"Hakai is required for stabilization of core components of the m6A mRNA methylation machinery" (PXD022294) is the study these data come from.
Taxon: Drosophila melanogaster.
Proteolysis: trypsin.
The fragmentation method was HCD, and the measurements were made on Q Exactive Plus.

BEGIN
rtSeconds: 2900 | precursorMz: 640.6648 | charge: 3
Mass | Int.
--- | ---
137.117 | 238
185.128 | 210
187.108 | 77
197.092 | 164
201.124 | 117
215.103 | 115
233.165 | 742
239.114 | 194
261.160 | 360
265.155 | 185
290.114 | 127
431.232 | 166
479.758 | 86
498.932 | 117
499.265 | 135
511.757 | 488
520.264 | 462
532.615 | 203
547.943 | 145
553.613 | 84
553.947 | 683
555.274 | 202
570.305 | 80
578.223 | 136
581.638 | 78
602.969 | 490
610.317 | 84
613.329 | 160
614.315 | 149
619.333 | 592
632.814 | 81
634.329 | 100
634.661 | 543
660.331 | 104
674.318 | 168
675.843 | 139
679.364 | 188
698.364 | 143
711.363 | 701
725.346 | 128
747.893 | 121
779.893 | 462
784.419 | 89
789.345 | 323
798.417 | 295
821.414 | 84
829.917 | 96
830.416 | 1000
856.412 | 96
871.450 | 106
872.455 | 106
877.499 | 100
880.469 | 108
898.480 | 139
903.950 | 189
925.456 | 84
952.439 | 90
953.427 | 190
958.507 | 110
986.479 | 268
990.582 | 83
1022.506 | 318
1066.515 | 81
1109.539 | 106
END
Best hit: LFTHAQLSPK[Label:13C(6)15N(2)]DQDM[Oxidation]VR[Label:13C(6)15N(4)] (prob. 99%)
Modifications: a heavy SILAC label on K10, oxidation on M14 and a heavy SILAC label on R16; Elemental formula: C70[13C]12H132N18[15N]6O26S; Calculated monoisotopic mass: 1918.9690 Da; Error: +1.9 ppm; Intensity explained: 75%; Backbone bonds with an ion: 13 of 15; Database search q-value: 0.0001; Protein match: Protein ROP (Rop, Q07327); Location: 435-450; Precursor neutral mass: 1918.973 Da; Residues whose order the peaks leave open: Q12-D13, M14-V15
Explained peaks: y1 at 185.128 | y3 at 431.232 | y5 at 674.318 | y6 at 789.345 | y7 at 925.456 | y8 at 1022.506 | y8^2 at 511.757 | y9 at 1109.539 | y9^2 at 555.274 | y11^2 at 675.843 | y12^2 at 711.363 | y13^2 at 779.893 | y13^3 at 520.264 | y14^2 at 830.416 | y14^3 at 553.947 | y15^2 at 903.950 | y15^3 at 602.969 | b2 at 261.160 | b4 at 499.265 | b5 at 570.305 | b6 at 698.364 | b8 at 898.480 | y5-CH4SO at 610.317 | y6-CH4SO at 725.346 | y8-CH4SO at 958.507 | y8-CH4SO^2 at 479.758 | y12-CH4SO^2 at 679.364 | y13-CH4SO^2 at 747.893 | y14-CH4SO^2 at 798.417 | y14-H2O^2 at 821.414 | b8-H2O at 880.469 | a2 at 233.165 | p-CH4SO^3 at 619.333 | p-H2O^3 at 634.661 | int LS at 201.124 | int TH at 239.114